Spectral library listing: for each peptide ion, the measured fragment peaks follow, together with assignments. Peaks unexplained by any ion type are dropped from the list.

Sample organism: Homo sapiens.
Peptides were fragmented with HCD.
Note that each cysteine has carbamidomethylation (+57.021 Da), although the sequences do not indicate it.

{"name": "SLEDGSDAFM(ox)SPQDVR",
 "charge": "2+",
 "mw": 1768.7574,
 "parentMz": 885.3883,
 "peakList": [[120.08,13.0,"imm. F"],[173.13,100.0,"a2"],[175.12,50.2,"y1"],[201.12,73.4,"b2"],[227.07,10.7,"internal ED-H2O"],[245.08,6.8,"internal ED"],[260.09,6.6,"internal DGS"],[274.19,65.8,"y2"],[389.21,9.0,"y3"],[614.33,85.1,"y5"],[701.36,71.8,"y6"],[784.39,24.2,"y7-CH4SO"],[848.39,56.4,"y7"],[876.37,8.7,"precursor-H2O^2+"],[995.47,66.2,"y8"],[1066.49,37.6,"y9"],[1181.53,21.3,"y10"],[1268.55,7.5,"y11"],[1325.58,12.1,"y12"]]}
How sure: very high, 99%

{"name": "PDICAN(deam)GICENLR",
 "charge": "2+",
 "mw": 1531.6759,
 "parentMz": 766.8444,
 "peakList": [[133.04,4.0,"imm. C(cam)"],[175.12,5.3,"y1"],[185.09,6.6,"a2"],[213.09,100.0,"b2"],[232.07,3.7,"internal CA"],[274.12,5.8,"internal IC"],[298.18,4.5,"a3"],[326.17,26.4,"b3"],[402.25,4.0,"y3"],[458.21,11.8,"a4"],[486.20,15.6,"b4"],[595.25,3.6,"y10-H2O^2+"],[660.81,3.6,"y11^2+"],[672.26,5.9,"b6"],[691.31,12.6,"y5"],[804.40,4.9,"y6"],[861.43,44.1,"y7"],[976.45,61.5,"y8"],[1047.48,49.4,"y9"],[1207.52,43.9,"y10"],[1320.59,11.7,"y11"]]}
How sure: very high, 99%

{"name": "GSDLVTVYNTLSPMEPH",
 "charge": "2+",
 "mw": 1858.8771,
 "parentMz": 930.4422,
 "peakList": [[136.08,34.4,"imm. Y"],[156.08,23.9,"y1"],[183.11,5.9,"internal VT-H2O"],[185.09,12.3,"internal SP"],[197.13,13.0,"internal TL-H2O"],[201.12,18.5,"internal VT"],[215.14,10.6,"internal TL"],[229.12,16.0,"internal DL"],[235.12,32.8,"y2-H2O"],[242.08,12.5,"b3-H2O"],[253.13,100.0,"y2"],[260.09,38.4,"b3"],[345.18,31.0,"a4"],[364.16,15.1,"y3-H2O"],[373.17,38.2,"b4"],[382.17,12.2,"y3"],[445.17,6.0,"internal SPME"],[454.23,13.2,"b5-H2O"],[472.24,22.2,"b5"],[555.28,29.7,"b6-H2O"],[573.29,6.0,"b6"],[610.26,90.5,"y5"],[654.35,20.2,"b7-H2O"],[697.29,40.9,"y6"],[810.38,11.7,"y7"],[1025.46,20.8,"y9"],[1171.49,5.8,"y10-NH3"],[1188.53,39.2,"y10"],[1287.59,13.4,"y11"],[1388.65,22.6,"y12"]]}
How sure: very high, 99%